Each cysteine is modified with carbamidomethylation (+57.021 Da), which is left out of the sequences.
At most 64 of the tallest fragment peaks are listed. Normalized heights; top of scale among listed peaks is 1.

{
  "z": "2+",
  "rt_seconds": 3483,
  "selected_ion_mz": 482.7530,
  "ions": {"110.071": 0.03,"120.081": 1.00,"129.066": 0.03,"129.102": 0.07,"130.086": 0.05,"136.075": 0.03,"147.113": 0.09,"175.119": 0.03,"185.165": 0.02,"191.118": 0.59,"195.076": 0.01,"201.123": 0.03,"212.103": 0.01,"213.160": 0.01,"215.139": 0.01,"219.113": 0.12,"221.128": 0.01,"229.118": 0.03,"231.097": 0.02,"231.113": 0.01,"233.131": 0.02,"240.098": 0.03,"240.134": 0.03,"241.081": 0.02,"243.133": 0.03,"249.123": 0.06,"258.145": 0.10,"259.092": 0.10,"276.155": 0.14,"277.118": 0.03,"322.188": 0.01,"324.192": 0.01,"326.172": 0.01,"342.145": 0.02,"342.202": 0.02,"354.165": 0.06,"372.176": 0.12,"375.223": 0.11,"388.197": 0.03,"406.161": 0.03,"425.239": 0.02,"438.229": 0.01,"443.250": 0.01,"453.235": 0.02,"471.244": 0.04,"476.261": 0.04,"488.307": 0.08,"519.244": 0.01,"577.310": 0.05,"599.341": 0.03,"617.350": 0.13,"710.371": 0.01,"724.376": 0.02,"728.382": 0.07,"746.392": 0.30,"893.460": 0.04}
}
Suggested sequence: AFEELLDK
Assignment confidence: 99%
Molecular formula: C44H69N9O15 | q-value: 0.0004
Peaks accounted for: 147.11 y1 | 375.22 y3 | 488.31 y4 | 617.35 y5 | 746.39 y6 | 893.46 y7 | 219.11 b2 | 129.10 y1-H2O | 130.09 y1-NH3 | 599.34 y5-H2O | 728.38 y6-H2O | 438.23 y7-H2O²⁺ | 191.12 a2 | 201.12 int(LD-CO) | 215.14 int(EL-CO) | 229.12 int(LD) | 231.10 int(EE-CO) | 241.08 int(EE-H2O) | 243.13 int(EL) | 249.12 int(FE-CO) | 259.09 int(EE) | 277.12 int(FE) | 342.20 int(LLD) | 354.17 int(EEL-H2O) | 372.18 int(EEL) | 406.16 int(FEE) | 471.24 int(ELLD) | 519.24 int(FEEL) | 120.08 immonium F

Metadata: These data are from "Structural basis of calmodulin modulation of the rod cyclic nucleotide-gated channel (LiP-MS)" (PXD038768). Biological source: Bos taurus. Sample conditions: material: rod outer segment membranes. The enzyme used for digestion was trypsin. MS instrument: Orbitrap Exploris 480 | fragmentation: HCD.